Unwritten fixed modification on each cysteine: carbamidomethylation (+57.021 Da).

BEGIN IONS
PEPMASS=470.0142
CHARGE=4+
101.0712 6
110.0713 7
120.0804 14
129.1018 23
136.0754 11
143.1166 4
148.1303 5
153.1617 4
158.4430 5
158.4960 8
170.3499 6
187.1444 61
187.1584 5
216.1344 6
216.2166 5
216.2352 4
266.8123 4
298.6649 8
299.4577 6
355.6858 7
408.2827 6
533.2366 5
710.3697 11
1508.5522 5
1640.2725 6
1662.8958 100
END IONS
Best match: TLADLDRVVALGGGHGLGR 60%
Identified fragments:
m/z 1662.8958: y_17
m/z 187.1444: a_2
m/z 710.3697: y_8
m/z 298.6649: y_6^2+
m/z 110.0713: H immonium
m/z 355.6858: y_8^2+

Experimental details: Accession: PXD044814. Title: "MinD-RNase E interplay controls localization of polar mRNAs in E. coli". The sample comes from Escherichia coli. Digestion enzyme: trypsin. Instrument for these spectra: Q Exactive Plus. Peaks come from MaxQuant's processed lists, in which most multiply charged fragments are given as 1+.